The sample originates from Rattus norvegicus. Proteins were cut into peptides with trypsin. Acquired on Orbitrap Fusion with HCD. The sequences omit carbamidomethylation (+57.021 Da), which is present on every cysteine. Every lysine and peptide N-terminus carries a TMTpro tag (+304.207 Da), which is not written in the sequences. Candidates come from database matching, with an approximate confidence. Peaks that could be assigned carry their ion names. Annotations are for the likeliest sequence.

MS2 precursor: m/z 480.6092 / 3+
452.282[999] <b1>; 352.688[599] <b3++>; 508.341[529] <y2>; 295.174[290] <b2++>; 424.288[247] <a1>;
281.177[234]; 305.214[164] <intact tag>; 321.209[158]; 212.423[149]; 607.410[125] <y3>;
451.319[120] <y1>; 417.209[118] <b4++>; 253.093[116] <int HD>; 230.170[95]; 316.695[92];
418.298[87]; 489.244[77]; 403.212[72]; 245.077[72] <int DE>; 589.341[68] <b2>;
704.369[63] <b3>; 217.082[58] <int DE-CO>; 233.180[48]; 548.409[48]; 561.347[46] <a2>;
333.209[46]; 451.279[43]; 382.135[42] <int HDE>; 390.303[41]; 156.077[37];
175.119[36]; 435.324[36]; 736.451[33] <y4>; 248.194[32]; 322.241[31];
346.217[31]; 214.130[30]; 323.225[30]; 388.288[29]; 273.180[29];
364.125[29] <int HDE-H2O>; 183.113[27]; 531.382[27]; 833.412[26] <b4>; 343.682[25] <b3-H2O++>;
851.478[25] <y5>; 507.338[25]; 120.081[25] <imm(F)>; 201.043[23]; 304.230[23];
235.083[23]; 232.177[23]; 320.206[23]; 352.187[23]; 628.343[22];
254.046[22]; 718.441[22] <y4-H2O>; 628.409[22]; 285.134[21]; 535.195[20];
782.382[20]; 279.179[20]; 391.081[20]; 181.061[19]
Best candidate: FHDEVGK, very strong
Mods: only the fixed ones
Elemental formula: C53[13C]14H104N12[15N]4O18
Calculated mass: 1438.8066 Da
Precursor mass error: -0.5 ppm
Share of listed intensity explained: 67%
Backbone bonds with an ion: 6 of 6
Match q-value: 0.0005
Measured neutral mass: 1438.806 Da
Residues whose order the peaks leave open: none